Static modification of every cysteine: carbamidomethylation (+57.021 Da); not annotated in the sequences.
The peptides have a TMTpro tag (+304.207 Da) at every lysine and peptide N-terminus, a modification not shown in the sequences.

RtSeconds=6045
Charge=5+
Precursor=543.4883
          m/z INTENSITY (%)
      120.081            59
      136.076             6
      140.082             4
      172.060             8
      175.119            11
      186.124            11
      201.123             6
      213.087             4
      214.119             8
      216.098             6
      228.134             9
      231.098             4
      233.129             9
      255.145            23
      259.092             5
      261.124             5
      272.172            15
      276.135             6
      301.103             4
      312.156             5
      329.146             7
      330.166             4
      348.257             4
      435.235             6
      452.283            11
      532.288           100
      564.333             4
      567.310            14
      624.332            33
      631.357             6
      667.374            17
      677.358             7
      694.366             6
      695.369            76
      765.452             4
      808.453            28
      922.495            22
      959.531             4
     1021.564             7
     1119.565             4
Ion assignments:
- 175.12: y1
- 272.17: y2
- 435.24: y3
- 532.29: y4
- 631.36: y5
- 959.53: y8
- 452.28: b1
- 567.31: b2
- 624.33: b3
- 695.37: b4
- 808.45: b5
- 922.50: b6
- 1021.56: b7
- 255.15: y2-NH3
- 677.36: b4-H2O
- 1119.57: b8-NH3
- 667.37: a4
- 186.12: int(NV-CO)
- 213.09: int(TE-H2O)
- 214.12: int(NV)
- 216.10: int(TN)
- 228.13: int(LN)
- 231.10: int(TE)
- 233.13: int(PY-CO)
- 261.12: int(PY)
- 276.14: int(FQ)
- 312.16: int(DLT-H2O)
- 329.15: int(NVD)
- 330.17: int(DLT)
- 120.08: imm(F)
- 136.08: imm(Y)
Top hit: FDGALNVDLTEFQTNLVPYPR, 0.99
Formula: C118[13C]7H190N28[15N]2O37 | Error: -1.2 ppm | Observed mass: 2712.405 Da

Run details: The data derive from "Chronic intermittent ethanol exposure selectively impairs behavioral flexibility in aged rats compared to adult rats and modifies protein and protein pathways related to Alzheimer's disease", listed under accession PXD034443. The analysed material came from Rattus norvegicus. Conditions of this sample: material: hippocampus; time: aged (70 weeks old at start); tmt mix: ethanol gavage and water gavage rats; fraction: 7. The protease here was trypsin. Instrument of acquisition: Q Exactive HF.